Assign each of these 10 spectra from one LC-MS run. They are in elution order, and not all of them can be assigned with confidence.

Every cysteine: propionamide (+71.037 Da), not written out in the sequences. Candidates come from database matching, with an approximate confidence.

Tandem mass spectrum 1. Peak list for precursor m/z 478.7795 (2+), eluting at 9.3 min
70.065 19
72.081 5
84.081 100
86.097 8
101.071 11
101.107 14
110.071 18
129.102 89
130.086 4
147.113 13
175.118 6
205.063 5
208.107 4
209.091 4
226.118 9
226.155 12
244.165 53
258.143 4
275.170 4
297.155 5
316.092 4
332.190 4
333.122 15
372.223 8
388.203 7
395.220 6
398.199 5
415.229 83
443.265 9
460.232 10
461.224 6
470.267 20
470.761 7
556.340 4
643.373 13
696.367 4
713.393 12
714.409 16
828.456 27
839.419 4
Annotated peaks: 70.065 (imm P), 84.081 (imm K-NH3), 101.107 (a1), 129.102 (y1-H2O), 130.086 (y1-NH3), 147.113 (y1), 226.155 (b2), 244.165 (y2), 470.267 (prec-NH3^2), 696.367 (b6-NH3), 713.393 (b6), 828.456 (y7)
Top candidate: KPRTTEPK
Estimated confidence: 70%
Precursor neutral mass: 955.544 Da

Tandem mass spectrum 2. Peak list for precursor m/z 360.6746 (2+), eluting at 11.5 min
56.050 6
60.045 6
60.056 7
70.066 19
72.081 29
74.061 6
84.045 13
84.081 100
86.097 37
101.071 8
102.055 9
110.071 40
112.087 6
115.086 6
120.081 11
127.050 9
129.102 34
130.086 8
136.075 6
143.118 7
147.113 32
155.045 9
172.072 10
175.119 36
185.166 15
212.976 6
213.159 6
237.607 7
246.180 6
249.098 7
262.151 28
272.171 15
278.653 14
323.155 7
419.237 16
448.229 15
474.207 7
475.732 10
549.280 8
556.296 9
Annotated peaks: nothing assigned
Top candidate: unidentified
Precursor neutral mass: 719.335 Da

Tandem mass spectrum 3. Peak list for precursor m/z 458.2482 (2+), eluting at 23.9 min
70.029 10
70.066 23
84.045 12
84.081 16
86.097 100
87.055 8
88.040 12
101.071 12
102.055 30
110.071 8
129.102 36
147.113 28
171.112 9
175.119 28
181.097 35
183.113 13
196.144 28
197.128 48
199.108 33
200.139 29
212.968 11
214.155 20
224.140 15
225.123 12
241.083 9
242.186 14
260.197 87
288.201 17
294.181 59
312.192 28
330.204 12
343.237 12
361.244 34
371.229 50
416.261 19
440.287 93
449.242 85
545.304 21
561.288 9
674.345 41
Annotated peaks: 84.045 (imm E-H2O), 86.097 (imm L/I), 101.071 (a1), 102.055 (imm E), 175.119 (y1), 214.155 (a2), 224.140 (b2-H2O), 225.123 (b2-NH3), 288.201 (y2), 416.261 (y3), 449.242 (prec-H2O^2), 545.304 (y4), 674.345 (y5)
Top candidate: QLEEQLR
Estimated confidence: 90%
Protein match: Tropomyosin alpha-4 chain (TPM1, A0A3Q1N0N4); Location: 365-371; Precursor neutral mass: 914.482 Da

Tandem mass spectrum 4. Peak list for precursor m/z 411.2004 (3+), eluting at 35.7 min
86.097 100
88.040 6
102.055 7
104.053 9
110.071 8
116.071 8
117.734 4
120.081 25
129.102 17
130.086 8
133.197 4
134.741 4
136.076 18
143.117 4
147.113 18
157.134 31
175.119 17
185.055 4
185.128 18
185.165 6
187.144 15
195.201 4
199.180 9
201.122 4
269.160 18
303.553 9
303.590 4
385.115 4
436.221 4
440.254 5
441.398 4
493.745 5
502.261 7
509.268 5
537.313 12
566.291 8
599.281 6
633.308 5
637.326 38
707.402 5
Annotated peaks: 102.055 (imm E), 104.053 (imm M), 120.081 (imm F), 129.102 (y1-H2O), 130.086 (y1-NH3), 136.076 (imm Y), 147.113 (y1), 436.221 (y4), 502.261 (b4), 599.281 (y5), 633.308 (b5)
Top candidate: KEFPMYTGMK
Estimated confidence: 70%
Precursor neutral mass: 1230.579 Da

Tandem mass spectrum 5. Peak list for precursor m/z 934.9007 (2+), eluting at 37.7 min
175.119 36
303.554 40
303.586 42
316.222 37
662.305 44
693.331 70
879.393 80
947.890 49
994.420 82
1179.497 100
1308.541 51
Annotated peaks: 175.119 (y1), 693.331 (y6), 879.393 (y8), 994.420 (y9), 1179.497 (y11), 1308.541 (y12)
Top candidate: SGSESLENADGEGFENAR
Estimated confidence: 90%
Protein match: Immunity related GTPase Q (IRGQ, A0A3Q1MAH9); Location: 351-368; Precursor neutral mass: 1867.787 Da

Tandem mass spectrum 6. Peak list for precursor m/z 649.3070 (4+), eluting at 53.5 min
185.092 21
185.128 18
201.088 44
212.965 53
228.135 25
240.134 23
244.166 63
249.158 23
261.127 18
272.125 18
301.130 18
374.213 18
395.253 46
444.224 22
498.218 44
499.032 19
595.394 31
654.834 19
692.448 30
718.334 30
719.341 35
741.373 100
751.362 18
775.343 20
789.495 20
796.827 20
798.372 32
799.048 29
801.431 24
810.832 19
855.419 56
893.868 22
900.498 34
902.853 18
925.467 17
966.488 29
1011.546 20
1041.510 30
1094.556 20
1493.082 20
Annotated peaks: nothing assigned
Top candidate: not identified
Precursor neutral mass: 2593.199 Da

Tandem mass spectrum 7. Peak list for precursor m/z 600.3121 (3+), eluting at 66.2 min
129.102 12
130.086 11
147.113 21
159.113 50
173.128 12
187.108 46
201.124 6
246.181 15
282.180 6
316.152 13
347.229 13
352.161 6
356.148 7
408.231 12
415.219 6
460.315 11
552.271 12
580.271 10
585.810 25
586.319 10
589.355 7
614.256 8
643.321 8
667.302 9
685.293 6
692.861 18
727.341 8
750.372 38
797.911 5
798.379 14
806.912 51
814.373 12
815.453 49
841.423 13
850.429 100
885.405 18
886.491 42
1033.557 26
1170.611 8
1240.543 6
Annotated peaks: nothing assigned
Top candidate: unknown
Precursor neutral mass: 1797.914 Da
Several fragments fit a peptide of similar m/z: VSLDVNHFAPEELTVK, charge 3, m/z 599.98; its peaks: 147.113 (y1), 187.108 (b2), 246.181 (y2), 347.229 (y3), 415.219 (b4), 460.315 (y4), 589.355 (y5), 815.453 (y7), 886.491 (y8), 1033.557 (y9), 1170.611 (y10)

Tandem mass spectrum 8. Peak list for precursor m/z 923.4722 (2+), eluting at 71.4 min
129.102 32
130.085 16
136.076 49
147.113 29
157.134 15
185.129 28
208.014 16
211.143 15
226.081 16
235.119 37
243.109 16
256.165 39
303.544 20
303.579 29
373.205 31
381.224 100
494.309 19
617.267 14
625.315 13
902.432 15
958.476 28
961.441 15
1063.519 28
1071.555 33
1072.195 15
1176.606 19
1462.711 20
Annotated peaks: nothing assigned
Top candidate: no peptide assigned
Precursor neutral mass: 1844.930 Da

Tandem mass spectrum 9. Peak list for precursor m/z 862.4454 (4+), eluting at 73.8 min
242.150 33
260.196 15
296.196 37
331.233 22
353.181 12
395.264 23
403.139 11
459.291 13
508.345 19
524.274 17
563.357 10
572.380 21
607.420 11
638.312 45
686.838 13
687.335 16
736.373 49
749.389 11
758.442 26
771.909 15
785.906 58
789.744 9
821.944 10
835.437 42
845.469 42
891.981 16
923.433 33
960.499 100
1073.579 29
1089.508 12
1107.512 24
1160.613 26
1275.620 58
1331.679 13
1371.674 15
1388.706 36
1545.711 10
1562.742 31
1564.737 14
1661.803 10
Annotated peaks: nothing assigned
Top candidate: not identified
Precursor neutral mass: 3445.752 Da

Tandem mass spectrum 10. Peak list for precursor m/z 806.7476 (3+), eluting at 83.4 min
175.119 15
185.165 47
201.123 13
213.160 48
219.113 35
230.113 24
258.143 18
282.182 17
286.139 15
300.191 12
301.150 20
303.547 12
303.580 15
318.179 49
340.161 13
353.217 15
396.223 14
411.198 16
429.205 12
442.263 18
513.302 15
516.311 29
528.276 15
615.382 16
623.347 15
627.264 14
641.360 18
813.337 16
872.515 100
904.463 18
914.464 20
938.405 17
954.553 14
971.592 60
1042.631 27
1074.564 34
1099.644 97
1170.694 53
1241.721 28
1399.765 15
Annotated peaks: nothing assigned
Top candidate: no confident match
Precursor neutral mass: 2417.221 Da

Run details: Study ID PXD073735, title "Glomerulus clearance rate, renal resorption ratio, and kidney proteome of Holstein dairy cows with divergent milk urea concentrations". Source organism: Bos taurus. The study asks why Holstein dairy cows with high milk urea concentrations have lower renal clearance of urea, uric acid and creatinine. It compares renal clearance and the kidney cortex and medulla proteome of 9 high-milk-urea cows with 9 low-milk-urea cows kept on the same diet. Experimental condition: strain: German Holstein; material: kidney cortex and medulla; medium: total mixed ration, 15% crude protein. Protein cleavage by trypsin. The peptides were measured on Q Exactive HF.